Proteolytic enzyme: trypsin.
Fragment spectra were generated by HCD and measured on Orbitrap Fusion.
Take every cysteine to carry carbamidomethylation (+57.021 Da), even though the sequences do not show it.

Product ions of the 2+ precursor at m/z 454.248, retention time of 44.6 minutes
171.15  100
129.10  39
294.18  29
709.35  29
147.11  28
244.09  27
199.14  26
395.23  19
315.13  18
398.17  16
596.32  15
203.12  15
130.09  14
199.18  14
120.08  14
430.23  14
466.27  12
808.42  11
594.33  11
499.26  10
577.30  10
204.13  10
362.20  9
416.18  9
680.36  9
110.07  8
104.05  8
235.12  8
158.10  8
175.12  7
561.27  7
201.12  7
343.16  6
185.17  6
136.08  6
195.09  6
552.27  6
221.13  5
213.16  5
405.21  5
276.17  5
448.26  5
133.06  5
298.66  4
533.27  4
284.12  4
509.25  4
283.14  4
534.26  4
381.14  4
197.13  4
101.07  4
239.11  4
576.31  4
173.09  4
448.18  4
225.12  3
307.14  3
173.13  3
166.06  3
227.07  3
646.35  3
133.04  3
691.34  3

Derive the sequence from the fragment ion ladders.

Precursor m/z 454.248 at 2+ works out to 906.481 Da neutral mass.

y-ion series, C-terminus onward, starting at 19.018 (water plus a proton):
y1 147.11: +128.09 = K
y2 294.18: +147.07 = F
y3 395.23: +101.05 = T
y4 466.27: +71.04 = A
y5 594.33: +128.06 = Q
y6 709.35: +115.02 = D
y7 808.42: +99.07 = V
From the final y ion to the full peptide (MH+): 99.07 = V

We match the spectrum to VVDQATFK, calculated mass 906.481 Da.

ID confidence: 0.99
Matched peaks: 171.15 = a2; 129.10 = y1-H2O; 294.18 = y2; 709.35 = y6; 147.11 = y1; 244.09 = internal-DQ; 199.14 = b2; 395.23 = y3; 315.13 = internal-DQA; 130.09 = y1-NH3; 120.08 = imm. F; 466.27 = y4; 808.42 = y7; 594.33 = y5; 577.30 = y5-NH3; 416.18 = internal-DQAT; 343.16 = internal-VDQ; 276.17 = y2-H2O; 448.26 = y4-H2O; 101.07 = imm. Q; 576.31 = y5-H2O; 173.09 = internal-AT; 225.12 = y4-NH3^2; 691.34 = y6-H2O